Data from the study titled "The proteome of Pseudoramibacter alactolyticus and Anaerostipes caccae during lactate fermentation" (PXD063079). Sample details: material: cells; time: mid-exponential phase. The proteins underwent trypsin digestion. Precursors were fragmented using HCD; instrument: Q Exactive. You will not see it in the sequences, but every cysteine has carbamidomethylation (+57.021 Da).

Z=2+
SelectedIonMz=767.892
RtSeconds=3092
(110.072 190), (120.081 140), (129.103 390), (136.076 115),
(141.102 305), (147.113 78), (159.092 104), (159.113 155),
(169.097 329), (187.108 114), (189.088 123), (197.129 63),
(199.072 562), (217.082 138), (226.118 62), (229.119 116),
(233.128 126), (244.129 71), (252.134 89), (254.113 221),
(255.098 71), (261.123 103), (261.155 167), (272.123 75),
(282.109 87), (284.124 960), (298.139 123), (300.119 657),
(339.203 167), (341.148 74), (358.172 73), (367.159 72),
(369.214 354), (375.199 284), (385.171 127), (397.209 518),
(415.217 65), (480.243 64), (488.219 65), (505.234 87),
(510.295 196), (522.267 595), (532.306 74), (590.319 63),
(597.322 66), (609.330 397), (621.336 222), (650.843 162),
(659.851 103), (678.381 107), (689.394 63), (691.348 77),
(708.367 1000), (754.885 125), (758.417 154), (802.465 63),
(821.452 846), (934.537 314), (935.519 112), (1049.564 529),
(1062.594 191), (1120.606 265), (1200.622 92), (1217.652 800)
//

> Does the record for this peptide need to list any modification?
No modification to report.

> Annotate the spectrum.
147.11	y1 +K
261.16	y2 +N
375.20	y3 +N
522.27	y4 +F
621.34	y5 +V
708.37	y6 +S
821.45	y7 +I
934.54	y8 +I
1049.56	y9 +D
1120.61	y10 +A
1217.65	y11 +P
609.33	y11++
659.85	y12++ +T
217.08	b2 +DT
129.10	y1-H2O
244.13	y2-NH3
358.17	y3-NH3
691.35	y6-NH3
1200.62	y11-NH3
650.84	y12-H2O++
199.07	b2-H2O
300.12	b3-H2O
189.09	a2
141.10	internal-PA-CO
159.11	internal-SV-CO
169.10	internal-PA
187.11	internal-SV
229.12	internal-DI
284.12	internal-PAD
385.17	internal-TPAD
397.21	internal-PADI
510.30	internal-PADII
597.32	internal-PADIIS
120.08	imm F

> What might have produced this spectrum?
DTTPADIISVFNNK
Chance of being right: 99%

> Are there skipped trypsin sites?
There are none.

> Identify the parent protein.
Pyruvate:ferredoxin oxidoreductase (nifJ, B0MBA7, Anaerostipes caccae), residues 369 to 382.

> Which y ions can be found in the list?
y1, y2, y3, y4, y5, y6, y7, y8, y9, y10, y11 and y12.